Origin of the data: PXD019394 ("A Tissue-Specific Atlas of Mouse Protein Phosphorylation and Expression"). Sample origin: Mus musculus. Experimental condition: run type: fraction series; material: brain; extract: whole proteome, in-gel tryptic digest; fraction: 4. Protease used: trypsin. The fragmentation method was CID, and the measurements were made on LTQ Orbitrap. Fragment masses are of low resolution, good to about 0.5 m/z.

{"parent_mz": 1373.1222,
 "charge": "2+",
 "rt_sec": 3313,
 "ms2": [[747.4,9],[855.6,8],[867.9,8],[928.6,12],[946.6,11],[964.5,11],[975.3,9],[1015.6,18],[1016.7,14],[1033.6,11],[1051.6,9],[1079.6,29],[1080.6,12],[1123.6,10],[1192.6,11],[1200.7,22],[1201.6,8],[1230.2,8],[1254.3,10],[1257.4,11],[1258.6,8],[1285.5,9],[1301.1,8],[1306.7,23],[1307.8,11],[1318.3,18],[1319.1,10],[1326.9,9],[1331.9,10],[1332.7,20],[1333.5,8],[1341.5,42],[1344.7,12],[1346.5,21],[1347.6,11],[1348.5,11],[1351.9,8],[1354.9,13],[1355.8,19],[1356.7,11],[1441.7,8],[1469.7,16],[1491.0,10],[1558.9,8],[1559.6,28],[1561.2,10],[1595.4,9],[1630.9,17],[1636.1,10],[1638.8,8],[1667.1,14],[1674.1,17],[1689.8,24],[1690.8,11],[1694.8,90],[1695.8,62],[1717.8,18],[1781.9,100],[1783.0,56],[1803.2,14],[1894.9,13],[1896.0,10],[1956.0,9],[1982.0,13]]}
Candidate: WTC(cam)TQSSISPQYNIC(cam)EQM(ox)VQIR
Conf.: 0.90
Mods: carbamidomethylation on C3, carbamidomethylation on C15 and oxidation on M18; Error: -2.1 ppm; Share of listed intensity explained: 46%; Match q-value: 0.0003; Protein: Cytoplasmic FMR1-interacting protein 2 (Cyfip2, Q5SQX6); Location: 332-353; Protein's organism: Mus musculus; Measured neutral mass: 2744.230 Da
Identified fragments: 747.4 is b6-NH3; 964.5 is b8; 1051.6 is b9; 1079.6 is y8; 1080.6 is y8 isotope; 1192.6 is y9; 1258.6 is b11-H2O; 1306.7 is y10; 1307.8 is y10 isotope; 1469.7 is y11; 1638.8 is a14; 1694.8 is y13; 1695.8 is y13 isotope; 1781.9 is y14; 1783.0 is y14 isotope; 1894.9 is y15; 1896.0 is y15 isotope; 1956.0 is b16; 1982.0 is y16